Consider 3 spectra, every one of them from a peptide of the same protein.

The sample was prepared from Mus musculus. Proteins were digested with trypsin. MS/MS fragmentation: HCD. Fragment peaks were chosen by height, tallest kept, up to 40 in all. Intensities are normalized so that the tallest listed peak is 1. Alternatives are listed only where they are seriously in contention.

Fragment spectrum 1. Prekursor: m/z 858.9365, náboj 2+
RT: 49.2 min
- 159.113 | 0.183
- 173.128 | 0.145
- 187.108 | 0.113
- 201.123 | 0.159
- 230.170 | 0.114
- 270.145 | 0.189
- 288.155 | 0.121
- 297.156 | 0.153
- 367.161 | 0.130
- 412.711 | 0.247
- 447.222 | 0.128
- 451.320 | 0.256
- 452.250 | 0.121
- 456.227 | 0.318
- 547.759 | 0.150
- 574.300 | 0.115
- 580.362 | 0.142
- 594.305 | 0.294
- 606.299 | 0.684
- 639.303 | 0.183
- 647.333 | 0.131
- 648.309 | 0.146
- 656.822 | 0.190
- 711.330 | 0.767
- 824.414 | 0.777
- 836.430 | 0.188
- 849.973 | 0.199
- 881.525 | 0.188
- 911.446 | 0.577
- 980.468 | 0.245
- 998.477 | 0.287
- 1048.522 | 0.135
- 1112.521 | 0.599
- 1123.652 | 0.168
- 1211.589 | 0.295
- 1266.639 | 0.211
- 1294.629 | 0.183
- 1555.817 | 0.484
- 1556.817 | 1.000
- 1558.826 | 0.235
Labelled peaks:
b1 452.250
b4 711.330
b5 824.414
b6 911.446
b7 998.477
b8 1112.521
b9 1211.589
y2-H2O 201.123
y3-H2O 288.155
b4-CH4SO 647.333
b7-H2O 980.468
b8-CH4SO 1048.522
b10-H2O 1294.629
Sequence: (tmtpro)-M(ox)SGDLSSNVTVSVT, probability 99%

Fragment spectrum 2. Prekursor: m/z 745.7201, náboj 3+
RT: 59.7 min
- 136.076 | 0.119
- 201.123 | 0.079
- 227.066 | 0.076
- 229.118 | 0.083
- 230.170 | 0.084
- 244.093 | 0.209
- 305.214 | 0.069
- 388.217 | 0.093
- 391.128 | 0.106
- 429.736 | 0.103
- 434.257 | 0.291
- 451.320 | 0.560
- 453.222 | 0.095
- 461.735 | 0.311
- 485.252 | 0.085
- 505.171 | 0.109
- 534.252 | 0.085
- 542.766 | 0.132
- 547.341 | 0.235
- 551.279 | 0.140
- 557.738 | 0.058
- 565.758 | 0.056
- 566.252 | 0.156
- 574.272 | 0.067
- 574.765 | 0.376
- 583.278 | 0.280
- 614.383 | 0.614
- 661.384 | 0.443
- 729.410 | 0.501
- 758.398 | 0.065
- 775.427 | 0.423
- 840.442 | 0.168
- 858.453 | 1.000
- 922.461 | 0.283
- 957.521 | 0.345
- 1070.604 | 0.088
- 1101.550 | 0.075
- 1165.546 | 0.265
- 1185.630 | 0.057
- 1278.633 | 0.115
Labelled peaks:
y1 451.320
y2 614.383
y3 729.410
y4 858.453
y5 957.521
y6 1070.604
y7 1185.630
b1 434.257
b2 547.341
b3 661.384
b4 775.427
b5 922.461
b7 1165.546
b8 1278.633
y4-H2O 840.442
b4-NH3 758.398
b7-CH4SO 1101.550
internal-DL-CO 201.123
internal-DL 229.118
internal-QD 244.093
internal-M(ox)QD 391.128
internal-NM(ox)QD 505.171
Y immonium 136.076
whole tag 305.214
Sequence: (tmtpro)-ELNNM(ox)QDLVEDYK(tmtpro), probability 99%

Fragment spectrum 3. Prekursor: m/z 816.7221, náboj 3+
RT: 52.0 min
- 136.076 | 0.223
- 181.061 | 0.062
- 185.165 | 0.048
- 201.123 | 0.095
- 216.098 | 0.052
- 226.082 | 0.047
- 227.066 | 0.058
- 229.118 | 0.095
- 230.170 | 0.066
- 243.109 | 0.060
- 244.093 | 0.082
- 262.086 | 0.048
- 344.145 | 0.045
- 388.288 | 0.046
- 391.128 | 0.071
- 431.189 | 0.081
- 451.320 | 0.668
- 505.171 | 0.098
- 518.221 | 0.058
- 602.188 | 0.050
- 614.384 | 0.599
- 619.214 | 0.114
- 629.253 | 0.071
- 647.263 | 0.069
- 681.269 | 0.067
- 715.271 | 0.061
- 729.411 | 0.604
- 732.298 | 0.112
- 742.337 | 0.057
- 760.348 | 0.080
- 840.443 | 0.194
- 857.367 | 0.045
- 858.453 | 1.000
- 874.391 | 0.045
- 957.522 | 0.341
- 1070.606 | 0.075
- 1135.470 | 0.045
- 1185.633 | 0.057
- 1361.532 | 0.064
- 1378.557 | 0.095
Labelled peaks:
y1 451.320
y2 614.384
y3 729.411
y4 858.453
y5 957.522
y6 1070.606
y7 1185.633
b4 431.189
b5 518.221
b6 647.263
b7 760.348
b8 874.391
b10 1135.470
b12 1378.557
y4-H2O 840.443
b6-H2O 629.253
b7-H2O 742.337
b8-NH3 857.367
b12-NH3 1361.532
internal-DL-CO 201.123
internal-SQ 216.098
internal-DL 229.118
internal-QN 243.109
internal-QD 244.093
internal-NM(ox) 262.086
internal-VED 344.145
internal-M(ox)QD 391.128
internal-NM(ox)QD 505.171
Y immonium 136.076
Sequence: TSQNSELNNM(ox)QDLVEDYK(tmtpro), probability 99%

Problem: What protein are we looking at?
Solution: Keratin, type II cytoskeletal 2 epidermal (KRT2, P35908, Homo sapiens).

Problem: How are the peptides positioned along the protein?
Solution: TSQNSELNNMQDLVEDYK (248-265), ELNNMQDLVEDYK (253-265), MSGDLSSNVTVSVT (491-504).

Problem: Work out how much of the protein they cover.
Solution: 32 of its 639 residues (5%).